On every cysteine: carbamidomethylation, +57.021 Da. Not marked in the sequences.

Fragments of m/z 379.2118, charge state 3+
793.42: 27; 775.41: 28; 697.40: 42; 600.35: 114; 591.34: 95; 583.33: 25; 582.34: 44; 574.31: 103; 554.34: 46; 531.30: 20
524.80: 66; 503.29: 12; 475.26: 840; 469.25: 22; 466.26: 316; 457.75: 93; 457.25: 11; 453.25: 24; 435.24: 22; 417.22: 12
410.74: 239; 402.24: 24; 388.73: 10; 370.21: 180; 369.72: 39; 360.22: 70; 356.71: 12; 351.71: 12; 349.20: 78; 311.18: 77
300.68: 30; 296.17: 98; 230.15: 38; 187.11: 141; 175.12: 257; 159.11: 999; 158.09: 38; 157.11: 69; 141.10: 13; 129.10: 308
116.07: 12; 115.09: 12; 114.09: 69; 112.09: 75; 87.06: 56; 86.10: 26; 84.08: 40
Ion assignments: 175.12 y1, 591.34 y4, 296.17 y4^2, 360.22 y5^2, 410.74 y6^2, 475.26 y7^2, 524.80 y8^2, 187.11 b2, 157.11 y1-18, 158.09 y1-17, 574.31 y4-17, 351.71 y5-17^2, 466.26 y7-18^2, 159.11 a2, 230.15 int(TK), 417.22 int(PYR), 84.08 K-17 immonium, 112.09 R-17 immonium
Shortlist: {"SVETKPYRR": "99%"}
PTMs: none; Molecular formula: C49H82N16O15; Calculated mass: 1134.6146 Da; Precursor error: -0.9 ppm; Bonds covered: 6 of 8; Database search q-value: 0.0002; Observed mass: 1134.614 Da

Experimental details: Sample organism: Frankia alni ACN14a. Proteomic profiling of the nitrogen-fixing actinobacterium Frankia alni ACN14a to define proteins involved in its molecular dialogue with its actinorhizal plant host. Sample details: strain: ACN14a. Proteins were subjected to digestion with trypsin. The instrument used was Q Exactive.